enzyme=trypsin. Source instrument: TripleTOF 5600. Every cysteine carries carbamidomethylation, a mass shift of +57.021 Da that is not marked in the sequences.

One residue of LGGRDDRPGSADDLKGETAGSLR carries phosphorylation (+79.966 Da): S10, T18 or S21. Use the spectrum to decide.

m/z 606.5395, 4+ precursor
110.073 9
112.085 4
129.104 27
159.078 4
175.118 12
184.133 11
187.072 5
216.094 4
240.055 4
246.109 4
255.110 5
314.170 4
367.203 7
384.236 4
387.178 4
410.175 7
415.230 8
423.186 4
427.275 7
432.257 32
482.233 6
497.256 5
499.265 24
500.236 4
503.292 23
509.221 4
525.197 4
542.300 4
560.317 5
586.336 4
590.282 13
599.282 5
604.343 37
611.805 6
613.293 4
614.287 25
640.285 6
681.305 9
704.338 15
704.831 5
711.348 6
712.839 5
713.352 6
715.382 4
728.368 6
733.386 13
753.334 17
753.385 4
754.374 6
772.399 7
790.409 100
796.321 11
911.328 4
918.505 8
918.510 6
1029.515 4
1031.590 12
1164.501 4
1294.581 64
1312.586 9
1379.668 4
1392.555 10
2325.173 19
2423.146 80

Ion evidence (y6 at 604.343, b14²⁺ at 753.334 and y8 at 790.409) fits S10, not T18. S10, not S21, is consistent with y4 at 432.257, y6 at 604.343 and y8 at 790.409. The modification lies on S10, hence LGGRDDRPGS[Phospho]ADDLKGETAGSLR.

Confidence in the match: 0.99
Fragment ions:
159.08	int. AD-CO
175.12	y1
187.07	int. AD
367.20	b4-NH3
384.24	b4
415.23	y4-NH3
432.26	y4
482.23	b5-NH3
497.26	b10-H3PO4²⁺
499.27	b5
503.29	y5
586.34	y6-H2O
590.28	b12-H3PO4²⁺
604.34	y6
614.29	b6
704.34	b14-H3PO4²⁺
715.38	y7-H2O
733.39	y7
753.33	b14²⁺
772.40	y8-H2O
790.41	y8
918.51	y9
1031.59	y10
1294.58	b13-H3PO4
1392.56	b13
2423.15	precursor